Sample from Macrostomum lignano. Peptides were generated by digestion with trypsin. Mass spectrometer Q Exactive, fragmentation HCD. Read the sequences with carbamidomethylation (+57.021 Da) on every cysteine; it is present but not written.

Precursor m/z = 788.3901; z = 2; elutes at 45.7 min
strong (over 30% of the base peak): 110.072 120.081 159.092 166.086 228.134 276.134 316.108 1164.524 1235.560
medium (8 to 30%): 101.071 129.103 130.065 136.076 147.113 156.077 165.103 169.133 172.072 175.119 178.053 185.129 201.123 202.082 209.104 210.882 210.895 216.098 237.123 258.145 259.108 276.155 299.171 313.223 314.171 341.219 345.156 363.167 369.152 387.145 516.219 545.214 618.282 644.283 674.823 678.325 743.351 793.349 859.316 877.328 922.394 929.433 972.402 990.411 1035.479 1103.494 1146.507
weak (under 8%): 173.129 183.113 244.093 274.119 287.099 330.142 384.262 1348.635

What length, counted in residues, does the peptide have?
A total of 14 residues.

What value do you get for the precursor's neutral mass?
1574.766 Da. Working: subtract the proton mass 1.00728 from the m/z, then multiply by 2.

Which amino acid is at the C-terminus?
K, that is, lysine.

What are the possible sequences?
AGVLAELEDMRDEK
Estimated confidence: confident, 99%

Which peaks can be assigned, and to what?
101.07 → a2
129.10 → y1-H2O
147.11 → y1
228.13 → b3
258.15 → y2-H2O
276.16 → y2
313.22 → a4
314.17 → int LAE
341.22 → b4
618.28 → y10^2
674.82 → y11^2
678.33 → y5
793.35 → y6
922.39 → y7
1035.48 → y8
1146.51 → y9-H2O
1164.52 → y9
1235.56 → y10
1348.64 → y11

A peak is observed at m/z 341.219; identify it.
At m/z 341.219: b4, corresponding to the first 4 residues (AGVL), charge 1+.

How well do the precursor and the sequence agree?
The calculated m/z equals 788.3878; accordingly, the error equals +2.9 ppm.

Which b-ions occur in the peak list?
b3 and b4.